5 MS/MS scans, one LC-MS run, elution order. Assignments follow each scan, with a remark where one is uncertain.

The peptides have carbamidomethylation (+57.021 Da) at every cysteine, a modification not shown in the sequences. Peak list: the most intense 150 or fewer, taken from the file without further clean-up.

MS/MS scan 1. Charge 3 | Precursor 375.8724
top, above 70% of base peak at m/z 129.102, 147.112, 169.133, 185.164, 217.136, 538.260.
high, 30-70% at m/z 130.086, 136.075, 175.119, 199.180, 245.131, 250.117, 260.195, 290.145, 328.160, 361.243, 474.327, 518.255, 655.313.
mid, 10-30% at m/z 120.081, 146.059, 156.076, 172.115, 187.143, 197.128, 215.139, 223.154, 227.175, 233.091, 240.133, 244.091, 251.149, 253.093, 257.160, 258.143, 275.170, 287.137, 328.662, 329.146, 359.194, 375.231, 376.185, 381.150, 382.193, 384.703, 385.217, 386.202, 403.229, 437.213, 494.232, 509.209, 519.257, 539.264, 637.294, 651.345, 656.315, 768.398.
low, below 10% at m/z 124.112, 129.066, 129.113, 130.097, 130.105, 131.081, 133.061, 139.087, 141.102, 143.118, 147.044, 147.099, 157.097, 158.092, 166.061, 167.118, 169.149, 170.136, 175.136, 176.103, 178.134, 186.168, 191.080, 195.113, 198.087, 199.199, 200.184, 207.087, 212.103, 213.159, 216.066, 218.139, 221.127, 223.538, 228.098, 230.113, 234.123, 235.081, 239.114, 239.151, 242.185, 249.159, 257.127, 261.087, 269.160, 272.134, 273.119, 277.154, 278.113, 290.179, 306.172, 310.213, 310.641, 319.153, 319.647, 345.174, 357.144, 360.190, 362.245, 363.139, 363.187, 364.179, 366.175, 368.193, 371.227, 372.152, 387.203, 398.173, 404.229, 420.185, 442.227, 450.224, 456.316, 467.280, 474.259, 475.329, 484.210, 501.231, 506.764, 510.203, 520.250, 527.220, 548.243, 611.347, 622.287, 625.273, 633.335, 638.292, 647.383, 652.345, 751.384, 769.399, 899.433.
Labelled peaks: 129.102 = y(1)-H2O, 130.086 = y(1)-NH3, 147.112 = y(1), 199.180 = a(2), 200.184 = a(2) iso1, 227.175 = b(2), 257.160 = y(2)-H2O, 258.143 = y(2)-NH3, 275.170 = y(2), 319.647 = y(5)-NH3++, 328.160 = y(5)++, 328.662 = y(5)++ iso1, 366.175 = LHN(deam) internal, 372.152 = N(deam)QQ internal, 381.150 = HN(deam)Q internal, 382.193 = MLH internal, 384.703 = y(6)++, 385.217 = y(3)-H2O, 386.202 = y(3)-NH3, 387.203 = y(3)-NH3 iso1, 403.229 = y(3), 404.229 = y(3) iso1, 450.224 = y(7)++, 494.232 = LHN(deam)Q internal, 501.231 = y(4)-NH3, 506.764 = y(8)++, 509.209 = HN(deam)QQ internal, 518.255 = y(4), 519.257 = y(4) iso1, 655.313 = y(5), 656.315 = y(5) iso1, 768.398 = y(6), 769.399 = y(6) iso1, 899.433 = y(7)
Sequence: LLMLHN(deam)QQK, probability 0.99

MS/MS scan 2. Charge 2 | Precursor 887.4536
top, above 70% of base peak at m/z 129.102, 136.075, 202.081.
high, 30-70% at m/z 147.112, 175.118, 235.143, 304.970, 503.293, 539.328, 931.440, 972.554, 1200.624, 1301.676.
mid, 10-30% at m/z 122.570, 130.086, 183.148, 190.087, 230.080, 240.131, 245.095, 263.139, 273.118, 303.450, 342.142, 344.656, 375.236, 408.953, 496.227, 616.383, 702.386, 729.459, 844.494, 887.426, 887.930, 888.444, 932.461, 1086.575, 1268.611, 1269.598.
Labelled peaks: 175.118 = y(1), 202.081 = b(2), 273.118 = b(3), 342.142 = b(4)-H2O, 375.236 = y(3), 503.293 = y(4), 616.383 = y(5), 729.459 = y(6), 844.494 = y(7), 972.554 = y(8), 1086.575 = y(9), 1200.624 = y(10), 1301.676 = y(11)
Sequence: SNASLTNNQN(deam)LIQSLR, probability 0.98

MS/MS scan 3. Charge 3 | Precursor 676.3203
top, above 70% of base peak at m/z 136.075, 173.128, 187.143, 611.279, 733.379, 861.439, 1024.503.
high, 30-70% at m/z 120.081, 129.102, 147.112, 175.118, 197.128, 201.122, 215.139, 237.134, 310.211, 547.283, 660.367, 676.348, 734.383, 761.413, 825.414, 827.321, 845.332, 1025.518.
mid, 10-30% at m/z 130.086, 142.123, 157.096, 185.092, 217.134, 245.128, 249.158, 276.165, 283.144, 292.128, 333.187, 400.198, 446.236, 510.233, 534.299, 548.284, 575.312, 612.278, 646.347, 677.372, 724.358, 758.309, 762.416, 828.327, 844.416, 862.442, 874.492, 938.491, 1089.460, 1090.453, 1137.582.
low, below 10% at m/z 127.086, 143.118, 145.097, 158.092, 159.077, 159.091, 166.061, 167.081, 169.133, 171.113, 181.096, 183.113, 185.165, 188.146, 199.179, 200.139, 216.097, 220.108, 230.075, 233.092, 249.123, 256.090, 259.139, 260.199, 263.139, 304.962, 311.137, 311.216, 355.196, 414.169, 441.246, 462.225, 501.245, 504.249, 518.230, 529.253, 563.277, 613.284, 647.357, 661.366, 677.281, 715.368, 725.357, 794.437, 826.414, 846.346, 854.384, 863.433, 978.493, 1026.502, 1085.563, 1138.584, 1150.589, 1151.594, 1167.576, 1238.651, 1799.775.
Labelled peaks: 120.081 = F immonium, 136.075 = Y immonium, 158.092 = y(1)-NH3, 175.118 = y(1), 237.134 = b(2), 259.139 = y(2)-NH3, 276.165 = y(2), 400.198 = b(3), 414.169 = b(7)-H2O++, 446.236 = y(4)-CH4SO, 510.233 = y(4), 547.283 = y(5)-CH4SO, 548.284 = y(5)-CH4SO iso1, 611.279 = y(5), 612.278 = y(5) iso1, 613.284 = y(5) iso2, 660.367 = y(6)-CH4SO, 661.366 = y(6)-CH4SO iso1, 724.358 = y(6), 725.357 = y(6) iso1, 758.309 = b(6), 761.413 = y(7)-CH4SO, 762.416 = y(7)-CH4SO iso1, 825.414 = y(7), 826.414 = y(7) iso1, 827.321 = b(7)-H2O, 828.327 = b(7)-H2O iso1, 845.332 = b(7), 874.492 = y(8)-CH4SO, 938.491 = y(8), 1085.563 = y(9), 1089.460 = b(9)
Sequence: VHYENN(deam)SPFLTITSM(ox)TR, probability 0.55; or VHYEN(deam)NSPFLTITSM(ox)TR, probability 0.40
Too few site-determining ions to place the modification firmly.

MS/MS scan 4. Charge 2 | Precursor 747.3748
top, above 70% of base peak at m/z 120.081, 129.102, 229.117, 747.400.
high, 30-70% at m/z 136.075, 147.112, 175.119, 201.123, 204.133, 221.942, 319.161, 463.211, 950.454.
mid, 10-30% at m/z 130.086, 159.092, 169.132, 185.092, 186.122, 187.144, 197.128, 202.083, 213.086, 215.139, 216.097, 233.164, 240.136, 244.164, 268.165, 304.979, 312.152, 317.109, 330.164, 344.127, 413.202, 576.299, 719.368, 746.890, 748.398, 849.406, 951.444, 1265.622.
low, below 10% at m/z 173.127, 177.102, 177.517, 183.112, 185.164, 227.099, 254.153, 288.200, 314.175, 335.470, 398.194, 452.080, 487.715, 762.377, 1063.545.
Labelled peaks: 129.102 = y(1)-H2O, 130.086 = y(1)-NH3, 147.112 = y(1), 159.092 = W immonium, 186.122 = y(2)-H2O, 187.144 = TL-CO internal, 197.128 = TL-H2O internal, 201.123 = a(2), 204.133 = y(2), 215.139 = TL internal, 229.117 = b(2), 312.152 = b(3)-H2O, 317.109 = GSN(deam)G internal, 319.161 = y(3), 330.164 = b(3), 413.202 = b(4)-H2O, 463.211 = y(5), 576.299 = y(6), 762.377 = y(7), 849.406 = y(8), 950.454 = y(9), 1063.545 = y(10), 1265.622 = y(12)
Sequence: VETTLTSWLGSN(deam)GK, probability 0.99

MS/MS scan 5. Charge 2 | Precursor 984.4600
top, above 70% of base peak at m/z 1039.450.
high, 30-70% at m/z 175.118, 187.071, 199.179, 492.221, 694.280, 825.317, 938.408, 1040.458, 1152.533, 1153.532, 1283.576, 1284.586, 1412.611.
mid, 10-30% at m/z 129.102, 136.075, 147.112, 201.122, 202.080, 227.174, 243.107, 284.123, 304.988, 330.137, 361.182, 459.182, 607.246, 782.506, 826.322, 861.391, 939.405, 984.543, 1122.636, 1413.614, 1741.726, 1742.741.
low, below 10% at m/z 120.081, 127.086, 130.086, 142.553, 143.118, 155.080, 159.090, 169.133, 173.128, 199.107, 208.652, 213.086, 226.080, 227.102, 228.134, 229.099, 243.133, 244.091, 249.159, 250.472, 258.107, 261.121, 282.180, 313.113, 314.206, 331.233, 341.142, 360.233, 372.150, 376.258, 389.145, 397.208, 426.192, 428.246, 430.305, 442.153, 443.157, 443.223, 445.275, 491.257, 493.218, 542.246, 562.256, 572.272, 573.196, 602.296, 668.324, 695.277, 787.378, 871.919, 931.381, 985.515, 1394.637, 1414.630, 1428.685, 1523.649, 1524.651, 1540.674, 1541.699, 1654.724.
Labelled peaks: 173.128 = LS-CO internal, 175.118 = y(1), 187.071 = GE internal, 199.179 = a(2), 201.122 = LS internal, 202.080 = SN internal, 227.174 = b(2), 243.107 = NQ internal, 258.107 = QE internal, 314.206 = b(3), 330.137 = SNQ internal, 361.182 = y(3), 372.150 = NQE internal, 389.145 = QEM internal, 428.246 = b(4), 443.223 = LSNQ internal, 459.182 = SNQE internal, 492.221 = y(4), 607.246 = y(5), 668.324 = b(6)-NH3, 694.280 = y(6), 695.277 = y(6) iso1, 825.317 = y(7), 826.322 = y(7) iso1, 938.408 = y(8), 939.405 = y(8) iso1, 1039.450 = y(9), 1040.458 = y(9) iso1, 1152.533 = y(10), 1153.532 = y(10) iso1, 1283.576 = y(11), 1284.586 = y(11) iso1, 1412.611 = y(12), 1413.614 = y(12) iso1, 1523.649 = y(13)-NH3, 1524.651 = y(13)-NH3 iso1, 1540.674 = y(13), 1654.724 = y(14), 1741.726 = y(15), 1742.741 = y(15) iso1
Sequence: ILSNQEMLTLMSN(deam)MGER, probability 0.99

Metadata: In terms of species, the sample is from Mus musculus. Experimental condition: material: male germ cells; fraction: fraction 3. The peptides come from proteins digested with trypsin. Data were collected with HCD fragmentation on Q Exactive HF.